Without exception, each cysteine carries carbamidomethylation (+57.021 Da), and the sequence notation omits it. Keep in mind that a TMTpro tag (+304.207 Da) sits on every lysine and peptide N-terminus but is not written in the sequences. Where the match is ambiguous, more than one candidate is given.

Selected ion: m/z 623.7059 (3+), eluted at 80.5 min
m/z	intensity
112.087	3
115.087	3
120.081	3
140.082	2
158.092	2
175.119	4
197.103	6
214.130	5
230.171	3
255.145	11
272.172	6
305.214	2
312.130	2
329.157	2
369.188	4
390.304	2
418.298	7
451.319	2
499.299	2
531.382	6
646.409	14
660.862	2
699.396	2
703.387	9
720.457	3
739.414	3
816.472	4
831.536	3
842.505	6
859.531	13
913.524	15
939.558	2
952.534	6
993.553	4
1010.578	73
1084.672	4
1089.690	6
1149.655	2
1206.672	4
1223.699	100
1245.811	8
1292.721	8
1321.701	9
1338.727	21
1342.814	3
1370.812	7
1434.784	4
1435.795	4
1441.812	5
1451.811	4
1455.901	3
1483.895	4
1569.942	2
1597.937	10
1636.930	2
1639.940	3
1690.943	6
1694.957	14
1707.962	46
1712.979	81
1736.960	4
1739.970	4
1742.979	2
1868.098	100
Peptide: LLN(+0.98)GRPPLGFLNPR
Est. probability: 99%
Elemental formula: C80[13C]7H142N22[15N]2O21
Precursor mass error: +0.1 ppm
Explained intensity: 54%
Bond coverage: 11 of 13
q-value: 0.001
Taxon: Rattus norvegicus
Order not fixed by the main ion series: G4-R5, G9-F10
Assigned peaks: 112.09 immonium R-NH3 | 120.08 immonium F | 158.09 y(1)-NH3 | 175.12 y(1) | 214.13 int GR | 255.15 y(2)-NH3 | 272.17 y(2) | 305.21 cleaved tag | 329.16 int N(+0.98)GR | 369.19 y(3)-NH3 | 390.30 a(1) | 418.30 b(1) | 499.30 y(4) | 531.38 b(2) | 646.41 b(3) | 703.39 y(6) | 816.47 y(7) | 831.54 a(5) | 842.51 b(5)-NH3 | 859.53 b(5) | 913.52 y(8) | 939.56 b(6)-NH3 | 993.55 y(9)-NH3 | 1010.58 y(9) | 1149.66 y(10)-NH3 | 1206.67 y(11)-NH3 | 1223.70 y(11) | 1321.70 y(12)-NH3 | 1338.73 y(12) | 1342.81 a(10) | 1370.81 b(10) | 1434.78 y(13)-NH3 | 1435.80 y(13)-NH3 isotope | 1451.81 y(13) | 1455.90 a(11) | 1483.90 b(11) | 1569.94 a(12) | 1597.94 b(12)

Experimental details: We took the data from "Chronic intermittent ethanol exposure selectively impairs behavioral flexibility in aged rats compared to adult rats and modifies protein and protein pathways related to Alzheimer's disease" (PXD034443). Sample: Rattus norvegicus. Experimental condition: material: hippocampus; time: young adult (8 weeks old at start); tmt mix: ethanol gavage and water gavage rats; fraction: 21. Protein cleavage by trypsin. Recorded on Q Exactive HF.